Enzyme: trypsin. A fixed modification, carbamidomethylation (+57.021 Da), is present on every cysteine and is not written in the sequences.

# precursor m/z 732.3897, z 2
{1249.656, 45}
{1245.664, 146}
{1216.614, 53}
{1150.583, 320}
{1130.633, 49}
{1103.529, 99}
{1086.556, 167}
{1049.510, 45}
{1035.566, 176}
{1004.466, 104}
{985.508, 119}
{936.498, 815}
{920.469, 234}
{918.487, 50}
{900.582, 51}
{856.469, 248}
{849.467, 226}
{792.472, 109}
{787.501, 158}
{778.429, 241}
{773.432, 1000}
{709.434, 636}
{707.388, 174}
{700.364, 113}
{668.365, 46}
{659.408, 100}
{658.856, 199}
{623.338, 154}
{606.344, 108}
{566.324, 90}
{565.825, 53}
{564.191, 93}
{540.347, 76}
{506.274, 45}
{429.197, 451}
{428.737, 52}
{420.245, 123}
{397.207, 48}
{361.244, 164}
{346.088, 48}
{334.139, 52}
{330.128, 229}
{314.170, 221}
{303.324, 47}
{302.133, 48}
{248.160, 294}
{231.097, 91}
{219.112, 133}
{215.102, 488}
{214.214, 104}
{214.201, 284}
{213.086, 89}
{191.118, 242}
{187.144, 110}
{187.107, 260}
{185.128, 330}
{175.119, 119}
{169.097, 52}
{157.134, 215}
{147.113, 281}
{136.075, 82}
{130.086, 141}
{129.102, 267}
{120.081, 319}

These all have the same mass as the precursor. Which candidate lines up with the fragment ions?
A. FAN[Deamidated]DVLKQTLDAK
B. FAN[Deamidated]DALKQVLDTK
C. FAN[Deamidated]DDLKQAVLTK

The answer is C.

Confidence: 99%
Fragment ions: imm(F) at 120.08, y1-H2O at 129.10, y1-NH3 at 130.09, y1 at 147.11, a2 at 191.12, b2 at 219.11, y2 at 248.16, b3 at 334.14, int N[Deamidated]DD at 346.09, y3 at 361.24, b5 at 564.19, y10²⁺ at 565.83, y11²⁺ at 623.34, y12²⁺ at 658.86, y6 at 659.41, y7 at 787.50, y8 at 900.58, b9 at 1004.47, b10 at 1103.53, y10 at 1130.63, b11 at 1216.61, y11 at 1245.66